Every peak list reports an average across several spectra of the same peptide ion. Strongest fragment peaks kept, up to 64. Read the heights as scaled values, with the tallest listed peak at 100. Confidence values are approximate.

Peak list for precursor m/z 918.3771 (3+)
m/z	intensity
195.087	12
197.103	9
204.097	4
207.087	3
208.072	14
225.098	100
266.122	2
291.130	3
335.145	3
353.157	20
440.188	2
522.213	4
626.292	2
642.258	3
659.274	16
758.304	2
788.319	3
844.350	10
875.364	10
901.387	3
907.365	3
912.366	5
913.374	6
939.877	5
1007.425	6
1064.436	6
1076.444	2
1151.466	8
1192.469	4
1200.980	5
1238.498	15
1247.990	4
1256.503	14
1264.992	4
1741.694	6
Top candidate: SHQSSYGQHGSGSSQSSGYGQHGSSSGQ
Confidence in the match: 99%
Next best: none found
Modifications: none
Chemical formula: C108H157N39O47
Theoretical neutral mass: 2752.1094 Da
Intensity explained: 86%
Bond coverage: 14 of 27
Species: Homo sapiens
Identified fragments:
| m/z | ion |
|---|---|
| 195.087 | int HG |
| 197.103 | a2+ |
| 204.097 | y2+ |
| 207.087 | b2-H2O+ |
| 225.098 | b2+ |
| 266.122 | int HQ |
| 291.130 | y3+ |
| 335.145 | b3-H2O+ |
| 353.157 | b3+ |
| 440.188 | b4+ |
| 522.213 | y6+ |
| 659.274 | y7+ |
| 758.304 | b15++ |
| 844.350 | y9+ |
| 875.364 | b8+ |
| 912.366 | p-H2O+++ |
| 939.877 | y20++ |
| 1007.425 | y10+ |
| 1064.436 | y11+ |
| 1151.466 | y12+ |
| 1192.469 | y25-NH3++ |
| 1200.980 | y25++ |
| 1238.498 | y13+ |
| 1256.503 | y26-NH3++ |
| 1741.694 | y19+ |

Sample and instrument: The sample was obtained from Homo sapiens. Fragmentation method: HCD.